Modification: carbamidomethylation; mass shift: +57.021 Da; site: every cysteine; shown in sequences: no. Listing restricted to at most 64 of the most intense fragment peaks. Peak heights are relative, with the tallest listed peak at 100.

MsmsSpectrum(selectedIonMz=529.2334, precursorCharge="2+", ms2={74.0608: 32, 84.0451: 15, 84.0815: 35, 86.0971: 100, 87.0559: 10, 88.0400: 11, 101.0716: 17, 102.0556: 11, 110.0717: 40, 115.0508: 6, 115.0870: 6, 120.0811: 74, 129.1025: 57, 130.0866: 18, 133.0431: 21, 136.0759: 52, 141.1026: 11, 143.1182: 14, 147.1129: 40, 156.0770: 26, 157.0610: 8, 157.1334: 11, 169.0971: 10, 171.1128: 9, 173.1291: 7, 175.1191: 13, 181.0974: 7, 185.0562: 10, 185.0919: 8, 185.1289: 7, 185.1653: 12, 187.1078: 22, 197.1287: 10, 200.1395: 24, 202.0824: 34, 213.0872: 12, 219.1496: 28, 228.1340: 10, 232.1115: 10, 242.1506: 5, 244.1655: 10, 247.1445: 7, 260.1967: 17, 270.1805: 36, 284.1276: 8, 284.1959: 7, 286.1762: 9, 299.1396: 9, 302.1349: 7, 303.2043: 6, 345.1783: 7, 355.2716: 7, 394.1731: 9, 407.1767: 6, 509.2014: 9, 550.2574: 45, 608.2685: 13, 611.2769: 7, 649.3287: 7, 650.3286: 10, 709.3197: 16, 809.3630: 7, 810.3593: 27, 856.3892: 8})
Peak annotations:
147.1129 → y1 +K
394.1731 → y3 +CS
509.2014 → y4 +D
608.2685 → y5 +V
709.3197 → y6 +T
856.3892 → y7 +F
202.0824 → b2 +SN
129.1025 → y1-H2O
130.0866 → y1-NH3
185.0562 → b2-NH3
74.0608 → Imm-T
84.0815 → Imm-K-NH3
87.0559 → Imm-N
88.0400 → Imm-D
120.0811 → Imm-F
133.0431 → Imm-C(cam)
Peptide: SNFTVDCSK [about even]; else NSFTVDCSK [about even]

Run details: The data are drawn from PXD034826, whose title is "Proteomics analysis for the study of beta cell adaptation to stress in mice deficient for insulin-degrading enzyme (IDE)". The sample derives from Mus musculus. The sample: strain: NOD; material: pancreatic islets. The proteins were cleaved with trypsin. Run on timsTOF. Fragment peaks have been charge-reduced to 1+ wherever their charge could be determined.